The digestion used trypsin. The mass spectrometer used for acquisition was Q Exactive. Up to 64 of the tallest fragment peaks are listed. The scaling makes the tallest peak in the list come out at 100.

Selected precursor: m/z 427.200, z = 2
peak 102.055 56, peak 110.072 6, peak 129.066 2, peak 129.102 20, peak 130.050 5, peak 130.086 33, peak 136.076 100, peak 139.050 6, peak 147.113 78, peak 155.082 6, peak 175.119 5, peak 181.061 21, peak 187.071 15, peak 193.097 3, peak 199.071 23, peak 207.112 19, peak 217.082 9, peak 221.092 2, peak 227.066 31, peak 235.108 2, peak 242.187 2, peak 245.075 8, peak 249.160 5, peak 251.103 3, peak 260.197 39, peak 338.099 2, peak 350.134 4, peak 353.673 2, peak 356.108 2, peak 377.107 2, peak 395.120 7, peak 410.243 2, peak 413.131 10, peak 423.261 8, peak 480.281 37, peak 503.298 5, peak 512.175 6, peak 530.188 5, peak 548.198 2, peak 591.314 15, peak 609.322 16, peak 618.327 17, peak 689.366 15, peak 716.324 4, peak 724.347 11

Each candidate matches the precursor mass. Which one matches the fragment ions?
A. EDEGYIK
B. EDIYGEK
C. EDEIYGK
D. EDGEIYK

EDEGYIK, choice A. b and y ions that find a matching peak: 7 for A, 4 for B, 5 for C and 5 for D.

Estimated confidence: 0.99
Fragment ions:
m/z 102.055: a1+
m/z 129.102: y1-H2O+
m/z 130.086: y1-NH3+
m/z 136.076: immonium Y
m/z 147.113: y1+
m/z 187.071: EG internal
m/z 193.097: GY-CO internal
m/z 217.082: a2+
m/z 221.092: GY internal
m/z 227.066: b2-H2O+
m/z 242.187: y2-H2O+
m/z 245.075: b2+
m/z 260.197: y2+
m/z 350.134: EGY internal
m/z 353.673: y6-H2O++
m/z 356.108: b3-H2O+
m/z 413.131: b4-H2O+
m/z 423.261: y3+
m/z 480.281: y4+
m/z 591.314: y5-H2O+
m/z 609.322: y5+
m/z 724.347: y6+